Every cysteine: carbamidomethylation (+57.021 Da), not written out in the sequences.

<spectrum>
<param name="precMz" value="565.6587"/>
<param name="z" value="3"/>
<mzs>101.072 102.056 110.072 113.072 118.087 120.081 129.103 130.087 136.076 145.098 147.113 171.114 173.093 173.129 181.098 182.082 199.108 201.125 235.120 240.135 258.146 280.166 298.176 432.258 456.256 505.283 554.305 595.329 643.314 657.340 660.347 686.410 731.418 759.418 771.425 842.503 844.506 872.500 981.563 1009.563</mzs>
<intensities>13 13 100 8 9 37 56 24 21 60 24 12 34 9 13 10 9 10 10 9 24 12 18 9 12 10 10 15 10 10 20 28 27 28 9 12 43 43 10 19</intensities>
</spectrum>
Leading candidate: RIGEFGVLHPTVLEK (90%)
Elemental formula: C78H127N21O21 | Error: +1.6 ppm | Cleavages seen: 6 of 14 | Source protein: phenylalanine--tRNA ligase (NCU08888, Q1K6A2) | Protein positions: 576-590 | Neutral mass: 1693.954 Da | Order not shown by the fragments: R1-E4, F5-G6, P10-E14
Assignments:
147.113,y1
686.410,y6
456.256,b4
660.347,b6
759.418,b7
872.500,b8
1009.563,b9
505.283,b9++
129.103,y1-H2O
130.087,y1-NH3
258.146,y2-H2O
595.329,b11-H2O++
731.418,a7
844.506,a8
981.563,a9
171.114,int IG
173.129,int TV-CO
181.098,int PT-H2O
199.108,int PT
201.125,int TV
235.120,int HP
280.166,int PTV-H2O
298.176,int PTV
102.056,imm E
110.072,imm H
120.081,imm F

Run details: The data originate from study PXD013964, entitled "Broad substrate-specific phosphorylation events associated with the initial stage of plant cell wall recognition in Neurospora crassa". The biological source of the sample is Neurospora crassa. The sample: strain: FGSC 2489; genotype: wild type; medium: Vogel's salts, pre-grown on 2% sucrose; treatment: D-xylose; dose: 2 mM; time: 2 minute. The proteins underwent trypsin digestion. The peptides were measured on Q Exactive.